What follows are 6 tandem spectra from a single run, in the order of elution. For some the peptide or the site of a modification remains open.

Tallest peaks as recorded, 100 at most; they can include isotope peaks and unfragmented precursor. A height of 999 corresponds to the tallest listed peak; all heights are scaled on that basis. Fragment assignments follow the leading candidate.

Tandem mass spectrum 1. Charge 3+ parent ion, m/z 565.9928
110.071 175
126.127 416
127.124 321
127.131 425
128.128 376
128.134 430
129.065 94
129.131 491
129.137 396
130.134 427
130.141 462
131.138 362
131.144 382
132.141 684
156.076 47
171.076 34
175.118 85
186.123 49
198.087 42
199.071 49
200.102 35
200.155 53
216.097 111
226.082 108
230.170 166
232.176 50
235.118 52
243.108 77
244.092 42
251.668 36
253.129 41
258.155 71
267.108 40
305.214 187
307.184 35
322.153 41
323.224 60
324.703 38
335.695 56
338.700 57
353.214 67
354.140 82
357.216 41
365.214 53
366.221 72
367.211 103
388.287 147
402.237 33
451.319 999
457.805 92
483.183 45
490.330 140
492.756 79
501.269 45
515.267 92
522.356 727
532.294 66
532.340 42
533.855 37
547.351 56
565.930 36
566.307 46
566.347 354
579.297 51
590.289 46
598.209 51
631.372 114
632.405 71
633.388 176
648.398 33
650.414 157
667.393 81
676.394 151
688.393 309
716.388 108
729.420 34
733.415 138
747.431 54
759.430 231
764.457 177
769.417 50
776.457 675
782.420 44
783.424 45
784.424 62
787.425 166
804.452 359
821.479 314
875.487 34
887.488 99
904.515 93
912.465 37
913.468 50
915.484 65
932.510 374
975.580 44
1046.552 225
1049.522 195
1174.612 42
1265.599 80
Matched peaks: y(1) (451.319), y(2) (522.356), reporter ion (132.141), a(5) (776.457), reporter ion (129.131), reporter ion (130.141), reporter ion (128.134), reporter ion (130.134), reporter ion (127.131), reporter ion (126.127), reporter ion (129.137), reporter ion (131.144), reporter ion (128.128), b(6) (932.510), reporter ion (131.138), b(5) (804.452), reporter ion (127.124), b(7) (1046.552), cleaved tag (305.214), y(4) (764.457), y(3)-NH3 (633.388), b(5)-NH3 (787.425), y(3) (650.414), b(2) (490.330), b(4) (733.415), internal EN-CO (216.097), internal EN-H2O (226.082), b(4)-NH3 (716.388), b(4)++ (367.211), a(6) (904.515), b(7)-NH3++ (515.267), internal QN (243.108), y(3)-H2O (632.405), b(6)-NH3 (915.484), y(4)-NH3 (747.431), b(8)-NH3++ (579.297), internal EN (244.092), b(8) (1174.612), internal AQ (200.102), y(5)-NH3 (875.487)
Match: K[TMTpro]GENAQNQAK[TMTpro]
Reliability: 0.30
Runners-up: K[TMTpro]GEANQNQAK[TMTpro] (0.25); [TMTpro]-KGEANQNQAK[TMTpro] (0.20); other (0.25)
Measured neutral mass: 1694.957 Da

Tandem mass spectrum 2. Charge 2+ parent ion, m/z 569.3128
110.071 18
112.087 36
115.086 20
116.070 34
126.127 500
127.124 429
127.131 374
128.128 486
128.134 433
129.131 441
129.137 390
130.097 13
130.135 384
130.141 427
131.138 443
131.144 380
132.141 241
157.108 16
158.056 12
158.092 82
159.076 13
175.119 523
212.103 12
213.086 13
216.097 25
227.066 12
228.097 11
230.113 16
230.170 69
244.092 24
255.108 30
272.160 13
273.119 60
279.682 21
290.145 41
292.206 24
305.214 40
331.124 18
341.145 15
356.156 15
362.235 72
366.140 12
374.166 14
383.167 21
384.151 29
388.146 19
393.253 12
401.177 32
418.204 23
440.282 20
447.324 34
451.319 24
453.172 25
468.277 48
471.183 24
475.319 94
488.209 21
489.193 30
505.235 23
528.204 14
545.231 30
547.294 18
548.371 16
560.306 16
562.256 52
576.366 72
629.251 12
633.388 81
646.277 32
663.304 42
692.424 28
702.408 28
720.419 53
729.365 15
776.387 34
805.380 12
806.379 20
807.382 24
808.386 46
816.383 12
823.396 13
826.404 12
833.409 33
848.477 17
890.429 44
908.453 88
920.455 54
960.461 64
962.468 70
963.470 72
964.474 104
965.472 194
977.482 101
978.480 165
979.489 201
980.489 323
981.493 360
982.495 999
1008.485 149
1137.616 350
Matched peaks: y(1) (175.119), reporter ion (126.127), reporter ion (128.128), reporter ion (131.138), reporter ion (129.131), reporter ion (128.134), reporter ion (127.124), reporter ion (130.141), reporter ion (129.137), reporter ion (130.135), reporter ion (131.144), reporter ion (127.131), parent (1137.616), reporter ion (132.141), b(2) (475.319), y(1)-NH3 (158.092), b(4) (633.388), b(1) (362.235), b(3) (576.366), y(2)-NH3 (273.119), b(5) (720.419), y(5) (562.256), y(6) (663.304), y(2) (290.145), cleaved tag (305.214), immonium R-NH3 (112.087), y(7) (776.387), a(2) (447.324), y(3)-NH3 (401.177), y(6)-NH3 (646.277), y(5)-NH3 (545.231), a(5) (692.424), b(5)-H2O (702.408), y(3) (418.204), y(4) (505.235), y(4)-NH3 (488.209), internal GSQD (388.146), internal SQD (331.124), b(6) (848.477), y(1)-H2O (157.108), parent-H2O++ (560.306), a(3) (548.371), internal TGSQ (374.166), internal LTG (272.160)
Match: [TMTpro]-GLTGSQDR
Reliability: 0.99
Molecular formula: C40[13C]7H81N13[15N]2O17
Measured neutral mass: 1136.611 Da

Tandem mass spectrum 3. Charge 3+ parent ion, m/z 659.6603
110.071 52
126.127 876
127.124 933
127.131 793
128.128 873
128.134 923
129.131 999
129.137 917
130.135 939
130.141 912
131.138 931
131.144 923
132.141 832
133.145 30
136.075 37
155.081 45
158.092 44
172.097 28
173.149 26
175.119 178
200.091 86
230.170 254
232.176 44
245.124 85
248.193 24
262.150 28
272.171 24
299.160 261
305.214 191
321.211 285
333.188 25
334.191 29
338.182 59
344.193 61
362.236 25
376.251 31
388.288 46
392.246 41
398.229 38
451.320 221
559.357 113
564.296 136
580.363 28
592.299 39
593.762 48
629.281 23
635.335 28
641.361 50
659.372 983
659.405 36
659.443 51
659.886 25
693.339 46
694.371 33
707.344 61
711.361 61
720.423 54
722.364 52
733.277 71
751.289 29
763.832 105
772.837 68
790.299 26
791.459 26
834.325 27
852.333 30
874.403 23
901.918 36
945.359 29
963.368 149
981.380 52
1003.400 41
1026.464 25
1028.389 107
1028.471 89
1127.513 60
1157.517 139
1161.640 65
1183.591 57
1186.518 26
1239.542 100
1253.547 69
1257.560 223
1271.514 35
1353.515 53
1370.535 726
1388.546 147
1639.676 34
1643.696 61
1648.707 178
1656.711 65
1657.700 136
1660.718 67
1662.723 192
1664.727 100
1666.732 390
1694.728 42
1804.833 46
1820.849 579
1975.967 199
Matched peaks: reporter ion (129.131), reporter ion (130.135), reporter ion (127.124), reporter ion (131.138), reporter ion (128.134), reporter ion (131.144), reporter ion (129.137), reporter ion (130.141), reporter ion (126.127), reporter ion (128.128), reporter ion (132.141), reporter ion (127.131), b(10) (1257.560), y(1) (451.320), cleaved tag (305.214), b(3) (564.296), b(10)-H2O (1239.542), y(11)++ (707.344), y(9) (1183.591), y(4) (720.423), b(4) (693.339), b(1) (392.246), y(9)++ (592.299), reporter ion (133.145), y(5) (791.459), b(9) (1186.518)
Match: [TMTpro]-SGDETPGSEAPGDK[TMTpro] with a sodium ion in place of a proton (+21.982 Da); the site is not settled
Reliability: 0.40
Runners-up: other (0.60)
Measured neutral mass: 1975.959 Da

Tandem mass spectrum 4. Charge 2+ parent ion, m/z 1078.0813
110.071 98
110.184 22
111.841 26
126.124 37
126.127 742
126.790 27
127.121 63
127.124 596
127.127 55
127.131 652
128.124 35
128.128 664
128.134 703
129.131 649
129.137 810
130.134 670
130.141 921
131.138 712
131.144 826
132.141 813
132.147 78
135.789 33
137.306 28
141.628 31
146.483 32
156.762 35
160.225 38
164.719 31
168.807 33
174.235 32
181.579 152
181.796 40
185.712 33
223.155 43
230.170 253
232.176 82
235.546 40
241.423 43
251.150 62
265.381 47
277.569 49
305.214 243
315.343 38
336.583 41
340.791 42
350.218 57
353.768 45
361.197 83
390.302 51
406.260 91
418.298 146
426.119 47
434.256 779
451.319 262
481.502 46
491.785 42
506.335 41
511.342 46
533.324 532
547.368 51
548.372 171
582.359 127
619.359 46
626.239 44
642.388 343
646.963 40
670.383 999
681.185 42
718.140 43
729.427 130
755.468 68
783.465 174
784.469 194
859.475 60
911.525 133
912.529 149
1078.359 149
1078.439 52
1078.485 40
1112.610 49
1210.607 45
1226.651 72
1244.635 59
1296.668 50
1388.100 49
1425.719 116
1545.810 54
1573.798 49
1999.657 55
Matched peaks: b(3) (670.383), reporter ion (130.141), reporter ion (131.144), reporter ion (132.141), reporter ion (129.137), b(1) (434.256), reporter ion (126.127), reporter ion (131.138), reporter ion (128.134), reporter ion (130.134), reporter ion (128.128), reporter ion (127.131), reporter ion (129.131), reporter ion (127.124), b(2) (533.324), a(3) (642.388), y(1) (451.319), cleaved tag (305.214), b(4) iso1 (784.469), b(4) (783.465), b(5) iso1 (912.529), b(5) (911.525), y(3) (729.427), y(2) (582.359), b(10) (1425.719), immonium H (110.071), a(1) (406.260), reporter ion (132.147), a(4) (755.468), reporter ion (127.121), internal HI (251.150), internal VHI (350.218), reporter ion (127.127), internal HI-CO (223.155), b(6)++ (491.785), reporter ion (126.124), reporter ion (128.124)
Match: [TMTpro]-EVHIQAENAEFMK[TMTpro] with an M+1 precursor
Reliability: 0.99
Molecular formula: C83[13C]14H154N20[15N]4O28S
Measured neutral mass: 2154.148 Da (M+1 peak)

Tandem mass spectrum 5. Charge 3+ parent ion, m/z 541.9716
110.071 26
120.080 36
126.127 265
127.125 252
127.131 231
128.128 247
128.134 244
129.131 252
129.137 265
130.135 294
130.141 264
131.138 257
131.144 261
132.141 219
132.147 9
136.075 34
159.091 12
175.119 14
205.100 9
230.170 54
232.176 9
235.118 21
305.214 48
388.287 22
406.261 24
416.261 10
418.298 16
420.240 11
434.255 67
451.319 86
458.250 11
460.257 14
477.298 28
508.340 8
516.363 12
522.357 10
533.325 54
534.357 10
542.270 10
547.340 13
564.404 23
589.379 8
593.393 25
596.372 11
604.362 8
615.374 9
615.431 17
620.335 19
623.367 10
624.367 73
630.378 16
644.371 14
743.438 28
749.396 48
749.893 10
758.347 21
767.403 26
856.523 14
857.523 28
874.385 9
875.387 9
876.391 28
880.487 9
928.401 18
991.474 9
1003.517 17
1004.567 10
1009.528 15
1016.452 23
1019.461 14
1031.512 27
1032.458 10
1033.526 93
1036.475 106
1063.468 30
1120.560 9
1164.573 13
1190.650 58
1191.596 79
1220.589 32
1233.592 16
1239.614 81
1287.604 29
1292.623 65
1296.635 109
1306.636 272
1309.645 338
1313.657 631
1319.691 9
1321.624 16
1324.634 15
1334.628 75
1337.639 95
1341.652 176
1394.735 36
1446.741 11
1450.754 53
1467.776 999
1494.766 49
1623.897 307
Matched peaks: parent (1623.897), reporter ion (130.135), reporter ion (129.137), reporter ion (126.127), reporter ion (130.141), reporter ion (131.144), reporter ion (131.138), reporter ion (127.125), reporter ion (129.131), reporter ion (128.128), reporter ion (128.134), reporter ion (127.131), reporter ion (132.141), y(1) (451.319), b(1) (434.255), y(7) (1190.650), cleaved tag (305.214), b(3)-H2O (749.396), immonium F (120.080), b(5) (1031.512), b(3) (767.403), y(3) (593.393), a(1) (406.261), b(2) (620.335), a(5) (1003.517), immonium W (159.091), y(6) (1004.567), y(2) (522.357), b(4) (880.487), reporter ion (132.147)
Match: [TMTpro]-EWFLEAAK[TMTpro], carrying a sodium ion in place of a proton (+21.982 Da) at an undetermined site
Reliability: 0.40
Runners-up: other (0.60)
Measured neutral mass: 1622.893 Da

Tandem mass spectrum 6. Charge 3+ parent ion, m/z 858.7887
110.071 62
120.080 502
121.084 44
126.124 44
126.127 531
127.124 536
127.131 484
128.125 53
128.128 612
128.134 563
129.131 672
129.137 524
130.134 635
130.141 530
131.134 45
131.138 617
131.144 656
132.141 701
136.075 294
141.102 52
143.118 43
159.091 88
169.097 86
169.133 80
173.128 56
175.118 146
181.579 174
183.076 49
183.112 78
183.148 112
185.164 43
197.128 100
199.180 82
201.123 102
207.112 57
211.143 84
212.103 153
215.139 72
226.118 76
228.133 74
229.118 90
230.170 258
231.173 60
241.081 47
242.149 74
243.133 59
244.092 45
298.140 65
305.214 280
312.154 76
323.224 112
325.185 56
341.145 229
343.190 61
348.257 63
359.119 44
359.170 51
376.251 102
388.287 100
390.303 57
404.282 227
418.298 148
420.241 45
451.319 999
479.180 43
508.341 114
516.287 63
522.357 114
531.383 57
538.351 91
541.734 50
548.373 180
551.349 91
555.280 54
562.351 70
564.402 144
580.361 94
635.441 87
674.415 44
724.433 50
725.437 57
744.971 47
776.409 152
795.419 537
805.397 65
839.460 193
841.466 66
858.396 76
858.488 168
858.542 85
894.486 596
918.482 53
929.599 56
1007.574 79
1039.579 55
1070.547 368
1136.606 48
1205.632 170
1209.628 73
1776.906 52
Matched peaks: y(1) (451.319), reporter ion (132.141), reporter ion (129.131), reporter ion (131.144), reporter ion (130.134), reporter ion (131.138), reporter ion (128.128), b(5) (894.486), reporter ion (128.134), b(4) (795.419), reporter ion (127.124), reporter ion (126.127), reporter ion (130.141), reporter ion (129.137), immonium F (120.080), reporter ion (127.131), immonium Y (136.075), cleaved tag (305.214), b(1) (404.282), y(4) (839.460), b(8)-H2O (1205.632), y(2) (564.402), b(2) (551.349), b(6) (1007.574), y(3) iso1 (725.437), y(6) (1039.579), reporter ion (128.125), y(3) (724.433), b(7) (1136.606), reporter ion (131.134), reporter ion (126.124), immonium F iso1 (121.084)
Match: [TMTpro]-VFEDVLESFYSIDC[Carbamidomethyl]IK[TMTpro] with an M+2 precursor
Reliability: 0.99
Molecular formula: C106[13C]14H184N20[15N]4O35S
Measured neutral mass: 2573.344 Da (M+2 peak)

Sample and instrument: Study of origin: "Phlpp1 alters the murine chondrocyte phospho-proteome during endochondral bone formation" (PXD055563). The analysed material came from Mus musculus. Conditions of this sample: material: chondrocytes; extract: total protein (unenriched); fraction: 10. Peptides were produced with trypsin as the protease. Acquisition instrument: Orbitrap Fusion Lumos.